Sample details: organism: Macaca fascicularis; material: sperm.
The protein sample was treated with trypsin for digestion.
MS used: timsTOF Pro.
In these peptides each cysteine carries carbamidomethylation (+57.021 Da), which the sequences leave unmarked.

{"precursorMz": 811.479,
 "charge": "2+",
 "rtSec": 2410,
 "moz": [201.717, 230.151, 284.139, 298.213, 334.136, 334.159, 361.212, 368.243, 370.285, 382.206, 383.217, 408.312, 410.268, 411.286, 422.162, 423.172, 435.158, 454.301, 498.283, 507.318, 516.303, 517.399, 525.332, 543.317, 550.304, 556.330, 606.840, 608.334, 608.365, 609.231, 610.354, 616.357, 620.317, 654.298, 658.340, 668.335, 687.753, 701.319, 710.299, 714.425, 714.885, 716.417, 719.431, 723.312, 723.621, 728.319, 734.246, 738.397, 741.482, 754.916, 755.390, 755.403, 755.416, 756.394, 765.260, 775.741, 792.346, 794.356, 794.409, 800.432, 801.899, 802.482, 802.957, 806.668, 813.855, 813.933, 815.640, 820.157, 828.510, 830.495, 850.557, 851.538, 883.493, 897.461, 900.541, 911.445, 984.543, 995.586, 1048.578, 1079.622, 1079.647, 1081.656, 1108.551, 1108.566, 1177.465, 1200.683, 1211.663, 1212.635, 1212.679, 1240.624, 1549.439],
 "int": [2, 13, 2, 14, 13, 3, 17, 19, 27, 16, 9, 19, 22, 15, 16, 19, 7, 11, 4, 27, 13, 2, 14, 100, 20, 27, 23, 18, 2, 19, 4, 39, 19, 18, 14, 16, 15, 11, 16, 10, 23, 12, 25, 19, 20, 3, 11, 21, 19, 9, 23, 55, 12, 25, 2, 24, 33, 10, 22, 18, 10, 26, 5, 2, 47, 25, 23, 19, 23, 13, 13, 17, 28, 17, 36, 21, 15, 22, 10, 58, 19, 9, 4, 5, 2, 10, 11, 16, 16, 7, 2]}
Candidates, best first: {"ALLIINTKPDGPITR": "99%"}
Cleavages seen: 8 of 14
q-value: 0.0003
Neutral mass: 1620.943 Da
Residues the ladder does not order: A1-L2, I5-N6, G11-R15
Ion assignments:
ion	m/z
y(5)	543.317
y(7)	755.403
y(8)	883.493
prec-H2O 2+	802.482
y(13) 2+	719.431
b(10)	1079.647
y(9)	984.543
y(6)	658.340
b(3)	298.213
b(8)-NH3	850.557
int. LIIN	454.301
y(11)	1211.663
prec-NH3 2+	802.957
b(12)-H2O 2+	608.365